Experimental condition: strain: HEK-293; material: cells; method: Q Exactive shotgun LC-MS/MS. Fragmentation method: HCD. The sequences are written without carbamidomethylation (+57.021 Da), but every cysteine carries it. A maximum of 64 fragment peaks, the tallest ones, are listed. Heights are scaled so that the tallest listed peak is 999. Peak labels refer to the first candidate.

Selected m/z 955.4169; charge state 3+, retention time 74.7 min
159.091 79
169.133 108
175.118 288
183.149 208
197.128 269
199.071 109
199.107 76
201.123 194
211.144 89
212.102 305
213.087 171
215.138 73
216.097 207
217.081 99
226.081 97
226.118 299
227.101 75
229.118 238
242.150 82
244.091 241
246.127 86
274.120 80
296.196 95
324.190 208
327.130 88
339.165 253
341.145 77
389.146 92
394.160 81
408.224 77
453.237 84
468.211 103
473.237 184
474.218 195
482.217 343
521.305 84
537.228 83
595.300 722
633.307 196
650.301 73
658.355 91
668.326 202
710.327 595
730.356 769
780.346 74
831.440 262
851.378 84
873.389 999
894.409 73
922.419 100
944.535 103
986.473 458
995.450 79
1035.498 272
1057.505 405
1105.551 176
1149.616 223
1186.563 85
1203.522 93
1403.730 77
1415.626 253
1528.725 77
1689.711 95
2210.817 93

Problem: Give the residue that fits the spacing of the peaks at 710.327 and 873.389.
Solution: The spacing comes out at 163.062. That corresponds to tyrosine (Y), residue mass 163.063.

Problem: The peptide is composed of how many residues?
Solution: Number of residues: 23.

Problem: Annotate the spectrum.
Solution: 175.118 -> y1; 197.128 -> a2; 199.071 -> internal TD-H2O; 201.123 -> internal VE-CO; 216.097 -> internal NT; 217.081 -> internal TD; 226.081 -> internal EN-H2O; 229.118 -> internal VE; 244.091 -> internal EN; 246.127 -> internal CI-CO; 274.120 -> internal CI; 296.196 -> a3; 324.190 -> b3; 389.146 -> internal CID; 394.160 -> internal ETY; 453.237 -> b4; 482.217 -> y3; 595.300 -> y4; 668.326 -> b6; 710.327 -> y5; 873.389 -> y6; 986.473 -> y7; 1057.505 -> y8; 1415.626 -> y11

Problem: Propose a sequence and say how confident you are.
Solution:
- [Gln->pyro-Glu]-QLVENTDETYCIDNEALYDICFR [0.99]